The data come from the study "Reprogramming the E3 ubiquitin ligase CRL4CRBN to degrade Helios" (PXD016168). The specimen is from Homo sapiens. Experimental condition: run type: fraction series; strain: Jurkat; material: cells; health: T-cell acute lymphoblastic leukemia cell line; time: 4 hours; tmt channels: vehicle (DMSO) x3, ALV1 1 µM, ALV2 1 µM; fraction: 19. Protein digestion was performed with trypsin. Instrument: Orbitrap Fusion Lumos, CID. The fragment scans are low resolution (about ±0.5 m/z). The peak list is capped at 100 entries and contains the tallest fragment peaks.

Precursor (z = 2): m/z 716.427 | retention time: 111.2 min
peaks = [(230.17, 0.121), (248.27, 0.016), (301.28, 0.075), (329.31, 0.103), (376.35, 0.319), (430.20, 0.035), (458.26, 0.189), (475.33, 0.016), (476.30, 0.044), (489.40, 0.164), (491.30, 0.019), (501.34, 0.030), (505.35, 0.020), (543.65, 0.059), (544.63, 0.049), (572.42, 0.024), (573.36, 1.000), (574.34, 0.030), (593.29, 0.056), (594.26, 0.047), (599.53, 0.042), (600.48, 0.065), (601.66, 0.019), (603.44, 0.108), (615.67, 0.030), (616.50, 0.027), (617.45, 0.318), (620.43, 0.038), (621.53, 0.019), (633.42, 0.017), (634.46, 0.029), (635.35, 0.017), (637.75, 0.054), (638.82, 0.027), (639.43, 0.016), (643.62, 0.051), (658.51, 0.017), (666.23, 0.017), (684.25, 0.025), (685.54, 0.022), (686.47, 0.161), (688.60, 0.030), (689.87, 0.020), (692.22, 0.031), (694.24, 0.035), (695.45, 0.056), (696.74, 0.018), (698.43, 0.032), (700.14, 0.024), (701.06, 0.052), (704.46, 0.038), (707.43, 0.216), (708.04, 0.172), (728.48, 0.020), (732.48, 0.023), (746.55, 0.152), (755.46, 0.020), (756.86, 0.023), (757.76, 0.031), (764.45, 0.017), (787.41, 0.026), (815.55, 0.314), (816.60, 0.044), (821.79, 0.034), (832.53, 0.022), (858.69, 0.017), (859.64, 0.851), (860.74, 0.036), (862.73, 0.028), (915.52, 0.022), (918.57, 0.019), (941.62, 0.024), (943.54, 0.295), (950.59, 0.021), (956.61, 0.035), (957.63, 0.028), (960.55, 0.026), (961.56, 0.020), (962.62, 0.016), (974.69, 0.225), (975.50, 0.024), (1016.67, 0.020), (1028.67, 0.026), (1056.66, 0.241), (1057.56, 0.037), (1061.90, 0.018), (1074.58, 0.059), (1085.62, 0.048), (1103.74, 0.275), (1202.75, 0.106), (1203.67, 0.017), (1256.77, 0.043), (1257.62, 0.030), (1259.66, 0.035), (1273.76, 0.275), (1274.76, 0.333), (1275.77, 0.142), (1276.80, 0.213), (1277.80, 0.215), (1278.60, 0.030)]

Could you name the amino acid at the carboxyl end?
Lysine, symbol K.

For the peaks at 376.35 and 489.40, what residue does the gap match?
Difference 113.05, in line with leucine or isoleucine (L/I) (residue mass 113.08).

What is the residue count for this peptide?
8 residues long.

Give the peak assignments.
m/z 376.35: y1
m/z 489.40: y2
m/z 617.45: y3
m/z 746.55: y4
m/z 859.64: y5
m/z 974.69: y6
m/z 1103.74: y7
m/z 329.31: b1
m/z 458.26: b2
m/z 573.36: b3
m/z 686.47: b4
m/z 815.55: b5
m/z 943.54: b6
m/z 1056.66: b7
m/z 599.53: y3-H2O
m/z 600.48: y3-NH3
m/z 956.61: y6-H2O
m/z 1085.62: y7-H2O
m/z 301.28: a1
m/z 1028.67: a7
m/z 707.43: precursor-H2O²⁺
m/z 574.34: b3+i
m/z 601.66: y3-NH3+i
m/z 816.60: b5+i
m/z 860.74: y5+i
m/z 975.50: y6+i
m/z 1057.56: b7+i

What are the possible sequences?
[TMT6plex]-VEDLEQLK[TMT6plex]
Confidence: 99%

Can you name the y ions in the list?
y1, y2, y3, y4, y5, y6 and y7.

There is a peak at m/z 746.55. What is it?
The peak at m/z 746.55 belongs to y4, i.e. the last 4 residues (EQLK), charge 1+.